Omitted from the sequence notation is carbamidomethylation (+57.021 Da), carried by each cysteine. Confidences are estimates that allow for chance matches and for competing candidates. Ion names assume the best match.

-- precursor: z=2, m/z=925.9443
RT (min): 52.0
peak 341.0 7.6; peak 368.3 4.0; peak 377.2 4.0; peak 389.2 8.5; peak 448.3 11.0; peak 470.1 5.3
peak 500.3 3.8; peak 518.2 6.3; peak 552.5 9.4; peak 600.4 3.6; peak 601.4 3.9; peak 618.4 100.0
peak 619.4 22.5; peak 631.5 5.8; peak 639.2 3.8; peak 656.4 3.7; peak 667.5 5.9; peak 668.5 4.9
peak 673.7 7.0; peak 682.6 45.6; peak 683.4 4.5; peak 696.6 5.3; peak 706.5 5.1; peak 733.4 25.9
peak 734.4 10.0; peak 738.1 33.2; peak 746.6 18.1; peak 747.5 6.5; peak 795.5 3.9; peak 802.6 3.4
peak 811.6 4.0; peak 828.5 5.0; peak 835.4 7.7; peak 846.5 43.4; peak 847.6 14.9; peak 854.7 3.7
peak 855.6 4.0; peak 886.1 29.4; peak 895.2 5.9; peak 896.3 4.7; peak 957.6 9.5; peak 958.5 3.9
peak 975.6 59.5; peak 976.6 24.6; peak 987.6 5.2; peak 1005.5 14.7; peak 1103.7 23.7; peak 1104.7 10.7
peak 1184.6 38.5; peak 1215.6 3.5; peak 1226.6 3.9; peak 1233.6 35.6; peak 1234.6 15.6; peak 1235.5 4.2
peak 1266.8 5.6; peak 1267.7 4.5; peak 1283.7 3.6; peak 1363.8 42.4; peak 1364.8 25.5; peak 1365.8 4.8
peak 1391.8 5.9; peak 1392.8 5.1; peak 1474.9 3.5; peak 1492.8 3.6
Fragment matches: y3 +TTR = 377.2, y4 +A = 448.3, y6 +GI = 618.4, y7 +D = 733.4, y8 +I = 846.5, y9 +E = 975.6, y10 +K = 1103.7, y10 2+ = 552.5, y11 +Y = 1266.8, y12 +P = 1363.8, y12 2+ = 682.6, y13 +E = 1492.8, y14 2+ +E = 811.6, b8 = 1005.5, b10 +ID = 1233.6, y6-H2O = 600.4, y6-NH3 = 601.4, y8-H2O = 828.5, y9-H2O = 957.6, b8-H2O = 987.6, b10-H2O = 1215.6, b13 2+ or y13-H2O 2+ = 738.1, y6 isotope = 619.4, y7 isotope = 734.4, y8 isotope = 847.6, y9 isotope = 976.6, y10 isotope = 1104.7, b10 isotope = 1234.6, y11 isotope = 1267.7, y12 isotope = 1364.8
Match: (+27.99)-NSEEPYKEIDGIATTR [70%]; NS(+27.99)EEPYKEIDGIATTR [15%]
Neutral mass: 1849.874 Da

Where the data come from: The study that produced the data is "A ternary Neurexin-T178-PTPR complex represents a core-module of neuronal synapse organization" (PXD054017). The study's record names Mus musculus and Rattus norvegicus. The sample: material: brain membrane fraction; treatment: affinity purification with anti-NRX1-3; method: Orbitrap Elite, CID top10. The peptides result from digestion with trypsin. Which fragmentation method? CID. The fragment scans are low resolution (about ±0.5 m/z).